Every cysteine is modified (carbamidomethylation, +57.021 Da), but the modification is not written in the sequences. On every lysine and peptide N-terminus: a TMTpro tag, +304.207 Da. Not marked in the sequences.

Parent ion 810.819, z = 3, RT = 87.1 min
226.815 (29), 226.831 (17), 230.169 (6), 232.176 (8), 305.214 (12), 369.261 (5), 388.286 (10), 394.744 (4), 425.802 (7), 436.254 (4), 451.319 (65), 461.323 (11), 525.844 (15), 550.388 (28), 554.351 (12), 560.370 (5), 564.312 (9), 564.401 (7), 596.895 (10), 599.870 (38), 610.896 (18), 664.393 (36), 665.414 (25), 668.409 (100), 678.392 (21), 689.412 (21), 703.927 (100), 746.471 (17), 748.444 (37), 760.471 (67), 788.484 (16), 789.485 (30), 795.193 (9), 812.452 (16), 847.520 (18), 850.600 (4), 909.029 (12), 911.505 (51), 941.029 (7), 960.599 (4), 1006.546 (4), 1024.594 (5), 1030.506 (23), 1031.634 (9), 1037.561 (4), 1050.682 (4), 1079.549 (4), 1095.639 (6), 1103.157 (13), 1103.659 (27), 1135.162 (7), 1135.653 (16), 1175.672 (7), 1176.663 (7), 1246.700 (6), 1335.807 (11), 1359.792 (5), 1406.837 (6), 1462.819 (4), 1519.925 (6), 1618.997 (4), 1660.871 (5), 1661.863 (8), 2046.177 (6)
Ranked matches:
1. KLAEGLDALVM[Oxidation]DVK (prob. 99%)
Modified residues: oxidation on M11; Molecular formula: C90[13C]21H191N19[15N]6O31S; Calculated monoisotopic mass: 2429.4385 Da; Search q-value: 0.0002; Neutral mass: 2429.435 Da; Residues the ladder does not order: none
Peaks accounted for: 451.319 y1, 550.388 y2, 665.414 y3, 812.452 y4, 911.505 y5, 1024.594 y6, 1095.639 y7, 369.261 b1 2+, 850.600 b2, 425.802 b2 2+, 461.323 b3 2+, 1050.682 b4, 525.844 b4 2+, 554.351 b5 2+, 610.896 b6 2+, 1335.807 b7, 668.409 b7 2+, 1406.837 b8, 703.927 b8 2+, 1519.925 b9, 760.471 b9 2+, 1618.997 b10, 941.029 b12 2+, 847.520 y5-CH4SO, 960.599 y6-CH4SO, 1031.634 y7-CH4SO, 789.485 prec-CH4SO 3+, 305.214 tag ion

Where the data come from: Digestion was done with trypsin. Data acquired on Orbitrap Fusion Lumos.